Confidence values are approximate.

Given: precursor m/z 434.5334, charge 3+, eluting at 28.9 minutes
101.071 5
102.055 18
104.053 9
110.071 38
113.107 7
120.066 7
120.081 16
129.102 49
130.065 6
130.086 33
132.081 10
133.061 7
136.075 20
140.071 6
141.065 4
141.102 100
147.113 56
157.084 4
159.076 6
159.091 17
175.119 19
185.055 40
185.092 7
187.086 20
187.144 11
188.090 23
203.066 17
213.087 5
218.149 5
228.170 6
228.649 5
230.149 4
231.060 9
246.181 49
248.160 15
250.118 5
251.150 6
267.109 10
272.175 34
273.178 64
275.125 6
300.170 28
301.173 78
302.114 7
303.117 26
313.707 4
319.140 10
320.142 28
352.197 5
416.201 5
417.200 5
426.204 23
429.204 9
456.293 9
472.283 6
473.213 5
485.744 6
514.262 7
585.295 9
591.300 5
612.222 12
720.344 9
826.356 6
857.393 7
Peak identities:
147.113: y1
246.181: y2
591.300: y5
720.344: y6
857.393: y7
429.204: y7^2
485.744: y8^2
231.060: b2
129.102: y1-H2O
130.086: y1-NH3
228.170: y2-H2O
203.066: a2
352.197: int(TLH)
102.055: immonium E
110.071: immonium H
Candidate: DDTLHETEDVK
Confidence: 99%
Modified residues: none
Molecular formula: C53H84N14O24
Monoisotopic mass: 1300.5783 Da
Error: +0.1 ppm
Share of listed intensity explained: 29%
Bond coverage: 7 of 10
Protein: Cytochrome b-c1 complex subunit 7 (Uqcrb, Q9D855)
Organism: Mus musculus
Neutral mass: 1300.578 Da
Order taken from the database: T7-D9

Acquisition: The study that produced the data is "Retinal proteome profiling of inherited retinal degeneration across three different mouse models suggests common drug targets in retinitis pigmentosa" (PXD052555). Sample source (organism): Mus musculus. Digested with trypsin. Instrument: Q Exactive; fragmentation: HCD.